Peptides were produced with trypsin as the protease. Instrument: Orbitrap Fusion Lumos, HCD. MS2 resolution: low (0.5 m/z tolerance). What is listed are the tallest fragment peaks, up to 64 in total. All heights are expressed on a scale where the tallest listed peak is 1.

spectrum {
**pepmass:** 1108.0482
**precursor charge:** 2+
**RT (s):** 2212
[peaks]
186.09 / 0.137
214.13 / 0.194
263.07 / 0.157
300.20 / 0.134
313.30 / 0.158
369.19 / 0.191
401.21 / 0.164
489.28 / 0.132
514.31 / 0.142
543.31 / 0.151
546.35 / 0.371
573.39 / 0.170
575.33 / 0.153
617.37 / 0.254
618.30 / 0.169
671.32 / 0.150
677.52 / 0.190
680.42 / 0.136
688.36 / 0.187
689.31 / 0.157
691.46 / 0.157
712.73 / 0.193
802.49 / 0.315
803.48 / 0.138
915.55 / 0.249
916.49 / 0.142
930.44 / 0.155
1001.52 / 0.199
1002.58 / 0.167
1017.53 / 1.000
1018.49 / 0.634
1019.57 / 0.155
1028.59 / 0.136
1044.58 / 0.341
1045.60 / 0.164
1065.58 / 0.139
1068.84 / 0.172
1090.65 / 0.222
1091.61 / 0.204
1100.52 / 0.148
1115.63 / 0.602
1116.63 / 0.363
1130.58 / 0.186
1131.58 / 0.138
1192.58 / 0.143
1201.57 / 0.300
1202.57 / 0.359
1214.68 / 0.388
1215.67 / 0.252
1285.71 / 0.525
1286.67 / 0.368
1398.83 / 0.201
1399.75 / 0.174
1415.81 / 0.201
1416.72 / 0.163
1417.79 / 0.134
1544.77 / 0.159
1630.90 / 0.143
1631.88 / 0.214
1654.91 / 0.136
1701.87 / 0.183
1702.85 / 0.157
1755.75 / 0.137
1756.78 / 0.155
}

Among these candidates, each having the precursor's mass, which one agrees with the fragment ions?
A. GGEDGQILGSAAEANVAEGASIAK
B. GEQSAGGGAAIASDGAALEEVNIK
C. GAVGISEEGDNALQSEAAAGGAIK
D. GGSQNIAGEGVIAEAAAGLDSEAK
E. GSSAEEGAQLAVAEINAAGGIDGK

Best fit: E

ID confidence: 99%
Labelled peaks: y2-H2O (186.09); b3-H2O (214.13); y5 (489.28); b6-H2O (543.31); y6 (546.35); y7 (617.37); b7 (618.30); b8-H2O (671.32); y8 (688.36); b8 (689.31); y9 (802.49); y9 13C (803.48); y10 (915.55); y10 13C (916.49); b10 (930.44); b11 (1001.52); y11 (1044.58); y11 13C (1045.60); b12 (1100.52); y12 (1115.63); y12 13C (1116.63); y13 (1214.68); y13 13C (1215.67); y14 (1285.71); y14 13C (1286.67); y15 (1398.83); y15 13C (1399.75); y18 (1654.91)